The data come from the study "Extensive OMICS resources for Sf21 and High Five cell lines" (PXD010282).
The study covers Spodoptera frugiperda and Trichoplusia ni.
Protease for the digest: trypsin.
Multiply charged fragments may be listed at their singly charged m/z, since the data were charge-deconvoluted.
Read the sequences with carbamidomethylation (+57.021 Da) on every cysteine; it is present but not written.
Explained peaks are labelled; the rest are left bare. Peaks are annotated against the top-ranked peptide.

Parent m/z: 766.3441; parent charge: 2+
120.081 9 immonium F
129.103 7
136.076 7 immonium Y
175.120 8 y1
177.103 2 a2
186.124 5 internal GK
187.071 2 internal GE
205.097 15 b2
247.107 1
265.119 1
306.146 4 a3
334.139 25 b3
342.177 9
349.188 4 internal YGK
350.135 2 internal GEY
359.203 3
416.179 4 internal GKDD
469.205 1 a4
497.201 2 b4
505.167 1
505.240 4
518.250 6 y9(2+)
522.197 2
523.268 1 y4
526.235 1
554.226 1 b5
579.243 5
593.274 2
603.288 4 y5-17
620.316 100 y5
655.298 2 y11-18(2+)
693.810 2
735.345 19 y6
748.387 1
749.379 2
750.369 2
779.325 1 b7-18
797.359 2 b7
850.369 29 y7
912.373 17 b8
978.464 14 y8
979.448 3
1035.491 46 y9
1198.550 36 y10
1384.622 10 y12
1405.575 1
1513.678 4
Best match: FGEYGKDDPNSFR, firm
Modified residues: none | Elemental formula: C68H94N18O23 | Theoretical neutral mass: 1530.6739 Da | Precursor error: -0.2 ppm | Bond coverage: 10 of 12 | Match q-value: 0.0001 | Measured neutral mass: 1530.674 Da